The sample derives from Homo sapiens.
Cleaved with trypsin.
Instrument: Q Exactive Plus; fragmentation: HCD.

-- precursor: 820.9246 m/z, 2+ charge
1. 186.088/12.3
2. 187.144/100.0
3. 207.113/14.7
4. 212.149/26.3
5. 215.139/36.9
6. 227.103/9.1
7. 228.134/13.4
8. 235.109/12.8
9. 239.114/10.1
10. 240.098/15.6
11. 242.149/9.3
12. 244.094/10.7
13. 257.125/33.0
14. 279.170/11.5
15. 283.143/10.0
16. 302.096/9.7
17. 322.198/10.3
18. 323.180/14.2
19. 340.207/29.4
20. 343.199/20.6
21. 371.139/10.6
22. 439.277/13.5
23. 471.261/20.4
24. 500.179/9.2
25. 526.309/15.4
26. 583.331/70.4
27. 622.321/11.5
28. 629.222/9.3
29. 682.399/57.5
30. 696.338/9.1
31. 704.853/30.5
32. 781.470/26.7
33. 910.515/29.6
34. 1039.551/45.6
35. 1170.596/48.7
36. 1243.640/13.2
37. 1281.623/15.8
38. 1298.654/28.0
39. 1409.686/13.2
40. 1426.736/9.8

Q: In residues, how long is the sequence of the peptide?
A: The peptide has 15 residues.

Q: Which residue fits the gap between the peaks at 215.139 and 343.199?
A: A gap of 128.060 fits glutamine (Q), residue mass 128.059.

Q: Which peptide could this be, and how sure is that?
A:
1. TLQQMEEVVGSVQGK(+8) (prob. 99%)

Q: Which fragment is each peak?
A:
- internal QG, 186.09
- a2, 187.14
- y2, 212.15
- b2, 215.14
- internal VQ, 228.13
- internal LQ, 242.15
- internal QQ, 257.13
- y3-H2O, 322.20
- y3-NH3, 323.18
- y3, 340.21
- b3, 343.20
- y4, 439.28
- b4, 471.26
- y5, 526.31
- y6, 583.33
- y7, 682.40
- y13-H2O²⁺, 704.85
- y8, 781.47
- y9, 910.52
- y10, 1039.55
- y11, 1170.60
- y12-NH3, 1281.62
- y12, 1298.65
- y13-NH3, 1409.69

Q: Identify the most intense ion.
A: The m/z 187.144 peak is a2, meaning the first 2 residues (TL), charge 1+, minus CO.

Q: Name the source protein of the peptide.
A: Tetratricopeptide repeat protein 5 (TTC5, Q8N0Z6), residues 53 to 67.

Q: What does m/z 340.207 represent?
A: It is y3 at m/z 340.207: the last 3 residues (QGK), charge 1+.

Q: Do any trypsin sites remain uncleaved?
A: Zero.